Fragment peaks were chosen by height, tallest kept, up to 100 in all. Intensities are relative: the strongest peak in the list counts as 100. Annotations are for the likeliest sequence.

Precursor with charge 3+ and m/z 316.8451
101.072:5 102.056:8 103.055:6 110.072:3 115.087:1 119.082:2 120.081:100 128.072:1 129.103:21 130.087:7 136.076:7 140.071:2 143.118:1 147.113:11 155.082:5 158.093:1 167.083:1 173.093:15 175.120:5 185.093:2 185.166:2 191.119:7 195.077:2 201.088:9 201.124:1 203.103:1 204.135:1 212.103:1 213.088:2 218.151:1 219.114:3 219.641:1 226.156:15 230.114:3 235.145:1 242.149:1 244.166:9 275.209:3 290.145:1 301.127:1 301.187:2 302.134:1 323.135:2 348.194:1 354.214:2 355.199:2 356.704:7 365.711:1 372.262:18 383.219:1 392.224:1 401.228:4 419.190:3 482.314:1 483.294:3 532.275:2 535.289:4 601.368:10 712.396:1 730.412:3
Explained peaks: 120.081 imm F | 129.103 y1-H2O | 372.262 y3 | 173.093 internal-AE-CO | 226.156 internal-PK | 147.113 y1 | 601.368 y5 | 201.088 internal-AE | 102.056 imm E | 191.119 a2 | 130.087 y1-NH3 | 356.704 y6-H2O++ | 101.072 imm Q | 401.228 y7++ | 483.294 y4-NH3 | 230.114 internal-TQ | 275.209 y2 | 730.412 y6 | 219.114 b2 | 301.187 y5++ | 354.214 internal-QPK | 482.314 y4-H2O | 365.711 y6++ | 302.134 internal-AET | 392.224 y7-H2O++ | 212.103 internal-TQ-H2O | 712.396 y6-H2O | 242.149 y4-NH3++
Leading candidate: FAETQPKK, probability 99%
Protein match: Elongation factor 1-gamma (EEF1G, P26641); Residues: 221-228; Protein's organism: Homo sapiens; Measured neutral mass: 947.513 Da; Residues whose order the peaks leave open: T4-Q5

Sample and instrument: The sample is from Homo sapiens. The sample: material: cell line; clinical group: cervical cancer; strain: ME180C13. The protein sample was treated with trypsin for digestion. Fragmentation | HCD.